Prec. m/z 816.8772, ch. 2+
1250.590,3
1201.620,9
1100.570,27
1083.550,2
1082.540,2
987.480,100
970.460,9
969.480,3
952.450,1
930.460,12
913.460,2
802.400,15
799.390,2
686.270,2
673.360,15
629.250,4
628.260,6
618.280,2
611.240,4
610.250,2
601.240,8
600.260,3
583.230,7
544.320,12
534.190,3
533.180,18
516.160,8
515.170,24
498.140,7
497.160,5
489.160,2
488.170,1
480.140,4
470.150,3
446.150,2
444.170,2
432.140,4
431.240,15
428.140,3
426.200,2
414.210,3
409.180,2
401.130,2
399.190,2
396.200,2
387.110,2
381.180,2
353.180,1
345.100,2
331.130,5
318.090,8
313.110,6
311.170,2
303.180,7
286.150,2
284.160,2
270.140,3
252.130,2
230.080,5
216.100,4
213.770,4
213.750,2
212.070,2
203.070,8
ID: SDDNTIGQEEIQQR
Assignment confidence: firm
Modified residues: none; Formula: C64H105N21O29; Calculated mass: 1631.7387 Da; Matched intensity: 74%; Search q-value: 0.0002
Interpreted peaks:
1250.590,3 = ?
1201.620,9 = y10
1100.570,27 = y9
1083.550,2 = y9-NH3
1082.540,2 = y9-H2O
987.480,100 = y8
970.460,9 = y8-NH3
969.480,3 = y8-H2O
952.450,1 = ?
930.460,12 = y7
913.460,2 = ?
802.400,15 = y6
799.390,2 = ?
686.270,2 = b7-NH3
673.360,15 = y5
629.250,4 = b6-NH3
628.260,6 = b6-H2O
618.280,2 = ?
611.240,4 = ?
610.250,2 = ?
601.240,8 = ?
600.260,3 = ?
583.230,7 = ?
544.320,12 = y4
534.190,3 = ?
533.180,18 = b5
516.160,8 = b5-NH3
515.170,24 = b5-H2O
498.140,7 = ?
497.160,5 = ?
489.160,2 = ?
488.170,1 = ?
480.140,4 = ?
470.150,3 = ?
446.150,2 = DDNT internal
444.170,2 = GQEE internal
432.140,4 = b4
431.240,15 = y3
428.140,3 = ?
426.200,2 = ?
414.210,3 = y3-NH3
409.180,2 = ?
401.130,2 = ?
399.190,2 = ?
396.200,2 = ?
387.110,2 = ?
381.180,2 = ?
353.180,1 = ?
345.100,2 = ?
331.130,5 = ?
318.090,8 = b3
313.110,6 = ?
311.170,2 = ?
303.180,7 = y2
286.150,2 = y2-NH3
284.160,2 = ?
270.140,3 = ?
252.130,2 = ?
230.080,5 = ?
216.100,4 = NT internal
213.770,4 = ?
213.750,2 = ?
212.070,2 = ?
203.070,8 = b2

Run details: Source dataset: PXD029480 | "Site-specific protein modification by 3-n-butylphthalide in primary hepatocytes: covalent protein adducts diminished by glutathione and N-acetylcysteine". The analysed material came from Rattus norvegicus. Proteins were cut into peptides with trypsin. Source instrument: Q Exactive HF-X.